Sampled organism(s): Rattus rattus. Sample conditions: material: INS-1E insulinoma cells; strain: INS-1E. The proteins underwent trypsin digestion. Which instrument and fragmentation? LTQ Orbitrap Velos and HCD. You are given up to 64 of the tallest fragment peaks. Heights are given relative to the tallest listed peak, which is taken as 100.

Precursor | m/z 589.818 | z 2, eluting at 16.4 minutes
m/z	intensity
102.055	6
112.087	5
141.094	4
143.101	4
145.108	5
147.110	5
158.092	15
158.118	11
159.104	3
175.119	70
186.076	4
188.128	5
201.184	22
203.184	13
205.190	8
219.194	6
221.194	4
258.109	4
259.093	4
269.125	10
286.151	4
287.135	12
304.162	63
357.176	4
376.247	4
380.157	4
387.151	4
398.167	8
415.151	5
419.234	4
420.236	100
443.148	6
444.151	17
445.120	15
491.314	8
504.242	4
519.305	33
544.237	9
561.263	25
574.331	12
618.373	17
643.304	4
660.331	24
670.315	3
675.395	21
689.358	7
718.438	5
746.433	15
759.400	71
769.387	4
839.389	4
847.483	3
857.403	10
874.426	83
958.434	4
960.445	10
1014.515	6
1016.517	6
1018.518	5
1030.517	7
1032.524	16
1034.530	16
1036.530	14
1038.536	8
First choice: [iTRAQ8plex]-DVVGAEER
Certainty: very strong, 99%
Modified residues: an iTRAQ 8-plex tag on the N-terminus | Explained intensity: 58% | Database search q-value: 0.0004 | Protein match: NADH:ubiquinone oxidoreductase subunit V3 (Ndufv3, G3V644) | Position in protein: 58-65 | Neutral mass: 1177.621 Da | Order taken from the database: none
Interpreted peaks:
102.055	6	E immonium
112.087	5	R-NH3 immonium
141.094	4	unassigned
143.101	4	unassigned
145.108	5	unassigned
147.110	5	unassigned
158.092	15	y1-NH3
158.118	11	unassigned
159.104	3	unassigned
175.119	70	y1
186.076	4	unassigned
188.128	5	unassigned
201.184	22	unassigned
203.184	13	unassigned
205.190	8	unassigned
219.194	6	unassigned
221.194	4	unassigned
258.109	4	GAE internal
259.093	4	EE internal
269.125	10	unassigned
286.151	4	y2-H2O
287.135	12	y2-NH3
304.162	63	y2
357.176	4	VGAE internal
376.247	4	unassigned
380.157	4	unassigned
387.151	4	GAEE internal
398.167	8	unassigned
415.151	5	unassigned
419.234	4	unassigned
420.236	100	b1
443.148	6	unassigned
444.151	17	unassigned
445.120	15	unassigned
491.314	8	a2
504.242	4	y4
519.305	33	b2
544.237	9	y5-NH3
561.263	25	y5
574.331	12	unassigned
618.373	17	b3
643.304	4	y6-NH3
660.331	24	y6
670.315	3	unassigned
675.395	21	b4
689.358	7	unassigned
718.438	5	a5
746.433	15	b5
759.400	71	y7
769.387	4	unassigned
839.389	4	unassigned
847.483	3	unassigned
857.403	10	unassigned
874.426	83	unassigned
958.434	4	unassigned
960.445	10	unassigned
1014.515	6	unassigned
1016.517	6	unassigned
1018.518	5	unassigned
1030.517	7	unassigned
1032.524	16	unassigned
1034.530	16	unassigned
1036.530	14	unassigned
1038.536	8	unassigned